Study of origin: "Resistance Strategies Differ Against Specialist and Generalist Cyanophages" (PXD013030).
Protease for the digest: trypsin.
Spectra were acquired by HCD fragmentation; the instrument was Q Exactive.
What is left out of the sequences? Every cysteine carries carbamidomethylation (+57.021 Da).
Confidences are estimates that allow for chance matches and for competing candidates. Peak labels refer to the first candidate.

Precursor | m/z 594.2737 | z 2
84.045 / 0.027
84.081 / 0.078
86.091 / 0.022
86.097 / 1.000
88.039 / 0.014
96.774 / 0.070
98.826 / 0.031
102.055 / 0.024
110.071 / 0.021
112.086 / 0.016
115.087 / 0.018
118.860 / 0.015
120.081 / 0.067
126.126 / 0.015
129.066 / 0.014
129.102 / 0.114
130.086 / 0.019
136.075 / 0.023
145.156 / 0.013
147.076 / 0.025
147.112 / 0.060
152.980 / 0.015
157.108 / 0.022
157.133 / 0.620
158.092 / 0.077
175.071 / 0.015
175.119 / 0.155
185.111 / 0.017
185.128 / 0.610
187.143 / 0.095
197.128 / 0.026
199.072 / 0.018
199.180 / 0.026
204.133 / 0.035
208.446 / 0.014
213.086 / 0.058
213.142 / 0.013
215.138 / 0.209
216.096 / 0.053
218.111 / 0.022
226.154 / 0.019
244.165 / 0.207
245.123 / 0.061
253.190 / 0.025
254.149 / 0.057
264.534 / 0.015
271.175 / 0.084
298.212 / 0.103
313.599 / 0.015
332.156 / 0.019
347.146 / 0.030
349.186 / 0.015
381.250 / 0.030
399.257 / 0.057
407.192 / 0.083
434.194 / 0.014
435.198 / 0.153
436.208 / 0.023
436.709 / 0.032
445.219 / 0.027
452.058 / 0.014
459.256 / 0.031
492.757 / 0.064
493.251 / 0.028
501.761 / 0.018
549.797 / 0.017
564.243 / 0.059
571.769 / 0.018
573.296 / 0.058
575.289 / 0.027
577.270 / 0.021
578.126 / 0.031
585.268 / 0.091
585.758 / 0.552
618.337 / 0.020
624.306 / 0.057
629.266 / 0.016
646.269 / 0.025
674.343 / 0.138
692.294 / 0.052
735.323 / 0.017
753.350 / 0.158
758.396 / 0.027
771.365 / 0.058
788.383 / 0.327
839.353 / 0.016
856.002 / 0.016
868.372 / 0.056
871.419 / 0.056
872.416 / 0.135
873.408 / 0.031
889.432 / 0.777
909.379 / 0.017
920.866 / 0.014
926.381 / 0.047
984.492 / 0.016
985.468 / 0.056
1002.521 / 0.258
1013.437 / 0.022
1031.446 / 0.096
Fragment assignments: 84.045 -> Imm-E-18; 88.039 -> Imm-D; 102.055 -> Imm-E; 112.086 -> Imm-R-17; 120.081 -> Imm-F; 136.075 -> Imm-Y; 157.108 -> y1-18; 158.092 -> y1-17; 175.119 -> y1; 245.123 -> y2-17; 332.156 -> y3-17; 349.186 -> y3; 435.198 -> b3; 564.243 -> b4; 585.268 -> p-18(2+); 585.758 -> p-17(2+); 624.306 -> y5; 692.294 -> b5; 753.350 -> y6; 839.353 -> b6; 868.372 -> y7; 909.379 -> b7-17; 1013.437 -> b8; 1031.446 -> y8
Match: RYDEQFSSR 99%
Molecular formula: C50H74N16O18
Theoretical neutral mass: 1186.5367 Da
Precursor error: -3.2 ppm
Explained intensity: 22%
Precursor neutral mass: 1186.533 Da
Order not shown by the fragments: none